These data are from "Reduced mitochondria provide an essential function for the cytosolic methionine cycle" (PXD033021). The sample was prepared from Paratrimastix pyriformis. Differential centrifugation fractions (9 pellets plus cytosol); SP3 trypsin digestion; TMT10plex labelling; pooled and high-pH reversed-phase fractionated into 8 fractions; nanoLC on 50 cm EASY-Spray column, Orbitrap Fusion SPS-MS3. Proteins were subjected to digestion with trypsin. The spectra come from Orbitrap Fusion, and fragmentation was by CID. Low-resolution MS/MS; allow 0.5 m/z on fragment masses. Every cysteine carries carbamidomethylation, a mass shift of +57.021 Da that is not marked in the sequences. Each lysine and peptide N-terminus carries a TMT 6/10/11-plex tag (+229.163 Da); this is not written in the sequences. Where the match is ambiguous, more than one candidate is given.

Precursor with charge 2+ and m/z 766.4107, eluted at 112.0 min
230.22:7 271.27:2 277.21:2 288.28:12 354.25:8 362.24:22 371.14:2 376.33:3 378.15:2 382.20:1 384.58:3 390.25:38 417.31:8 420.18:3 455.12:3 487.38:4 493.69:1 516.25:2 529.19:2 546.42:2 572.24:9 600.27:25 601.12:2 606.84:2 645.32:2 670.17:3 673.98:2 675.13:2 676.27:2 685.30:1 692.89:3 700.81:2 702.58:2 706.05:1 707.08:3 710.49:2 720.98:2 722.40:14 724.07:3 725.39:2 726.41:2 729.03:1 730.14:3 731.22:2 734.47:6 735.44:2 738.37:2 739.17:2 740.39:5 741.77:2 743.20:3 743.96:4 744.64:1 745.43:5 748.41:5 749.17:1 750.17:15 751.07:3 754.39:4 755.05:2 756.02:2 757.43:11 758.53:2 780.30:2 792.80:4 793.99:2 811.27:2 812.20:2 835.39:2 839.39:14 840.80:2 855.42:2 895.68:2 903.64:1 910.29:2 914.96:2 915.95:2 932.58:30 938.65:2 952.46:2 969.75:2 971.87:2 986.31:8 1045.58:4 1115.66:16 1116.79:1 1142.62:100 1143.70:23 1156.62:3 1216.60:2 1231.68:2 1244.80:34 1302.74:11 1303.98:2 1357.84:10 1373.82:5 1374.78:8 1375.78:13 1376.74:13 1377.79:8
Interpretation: CPLPAAFEELR
Reliability: 99%
Formula: C66[13C]4H111N16[15N]O19S
Calculated monoisotopic mass: 1530.8067 Da
From protein: Uncharacterized protein (PAPYR_6161, A0ABQ8UHC3)
Species: Paratrimastix pyriformis
Observed mass: 1530.807 Da
Residues the ladder does not order: P4-A6, F7-E8
Assigned peaks: 288.28 is y2 | 417.31 is y3 | 932.58 is y8 | 1045.58 is y9 | 1142.62 is y10 | 390.25 is b1 | 487.38 is b2 | 600.27 is b3 | 839.39 is b6 | 1115.66 is b8 | 1244.80 is b9 | 1357.84 is b10 | 362.24 is a1 | 740.39 is a5 | 572.24 is a3 or y10^2 | 757.43 is parent-H2O^2 | 601.12 is b3 iso1 | 1116.79 is b8 iso1 | 1143.70 is y10 iso1